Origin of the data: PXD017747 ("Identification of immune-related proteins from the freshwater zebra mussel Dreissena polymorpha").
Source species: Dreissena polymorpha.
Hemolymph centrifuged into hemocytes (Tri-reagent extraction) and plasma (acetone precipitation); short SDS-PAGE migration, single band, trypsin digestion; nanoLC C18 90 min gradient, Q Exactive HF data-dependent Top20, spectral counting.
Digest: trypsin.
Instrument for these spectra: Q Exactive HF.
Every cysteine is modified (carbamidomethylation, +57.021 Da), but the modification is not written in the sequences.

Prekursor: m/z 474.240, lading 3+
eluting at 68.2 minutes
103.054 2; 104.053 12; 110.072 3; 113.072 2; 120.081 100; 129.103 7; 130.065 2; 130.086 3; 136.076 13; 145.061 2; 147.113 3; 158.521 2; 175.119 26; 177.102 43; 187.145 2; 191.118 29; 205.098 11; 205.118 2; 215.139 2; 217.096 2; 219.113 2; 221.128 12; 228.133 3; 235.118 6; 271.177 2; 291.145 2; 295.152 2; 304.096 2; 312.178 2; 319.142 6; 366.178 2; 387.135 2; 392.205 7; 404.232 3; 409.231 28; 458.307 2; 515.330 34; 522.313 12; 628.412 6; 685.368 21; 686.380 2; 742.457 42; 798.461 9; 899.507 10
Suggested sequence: AFDGMTLYLPHR (99%)
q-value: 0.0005
Measured neutral mass: 1419.698 Da
Annotation: {"104.05": "immonium M", "110.07": "immonium H", "120.08": "immonium F", "136.08": "immonium Y", "175.12": "y1", "187.15": "internal TL-CO", "191.12": "a2", "205.12": "y3 2+", "215.14": "internal TL", "219.11": "b2", "235.12": "internal PH", "295.15": "y2-NH3", "304.10": "internal DGM", "312.18": "y2", "392.21": "y3-NH3", "409.23": "y3", "522.31": "y4", "798.46": "y6", "899.51": "y7"}